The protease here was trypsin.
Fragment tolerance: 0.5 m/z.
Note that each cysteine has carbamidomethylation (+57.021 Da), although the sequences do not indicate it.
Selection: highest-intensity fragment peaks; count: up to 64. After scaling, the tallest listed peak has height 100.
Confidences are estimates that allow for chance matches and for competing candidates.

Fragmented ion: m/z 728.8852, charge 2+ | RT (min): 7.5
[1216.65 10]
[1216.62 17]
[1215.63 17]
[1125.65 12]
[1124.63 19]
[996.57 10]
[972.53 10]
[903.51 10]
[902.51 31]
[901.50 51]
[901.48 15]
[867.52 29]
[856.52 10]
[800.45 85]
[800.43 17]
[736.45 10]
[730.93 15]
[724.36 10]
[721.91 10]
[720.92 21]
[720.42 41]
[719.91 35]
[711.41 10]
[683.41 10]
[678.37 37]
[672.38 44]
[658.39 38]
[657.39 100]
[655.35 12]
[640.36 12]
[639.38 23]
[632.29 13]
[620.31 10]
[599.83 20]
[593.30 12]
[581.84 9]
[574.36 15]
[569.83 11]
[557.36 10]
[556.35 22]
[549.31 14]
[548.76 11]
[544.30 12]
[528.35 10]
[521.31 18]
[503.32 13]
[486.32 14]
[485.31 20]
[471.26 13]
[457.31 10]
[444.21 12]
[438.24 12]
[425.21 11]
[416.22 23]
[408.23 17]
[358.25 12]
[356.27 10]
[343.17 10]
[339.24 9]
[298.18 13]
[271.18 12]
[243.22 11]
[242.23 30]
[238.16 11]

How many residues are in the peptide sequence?
A total of 13 residues.

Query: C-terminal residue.
K, lysine.

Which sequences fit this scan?
LKNEATPEAEQVK
Confidence: 0.99
Alternatives: nothing close

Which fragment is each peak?
mz,ion
242.23,b2
339.24,b3-NH3
356.27,b3
457.31,a4
485.31,b4
503.32,y4
528.35,a5
556.35,b5
574.36,y5
639.38,b6-H2O
657.39,b6
658.39,b6 M+1
672.38,y12^2+
719.91,parent-H2O^2+
736.45,b7-H2O
800.45,y7
901.50,y8
902.51,y8 M+1
972.53,y9
1215.63,y11

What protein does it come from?
Protein ZEO1 (ZEO1, Q08245), residues 44 to 56.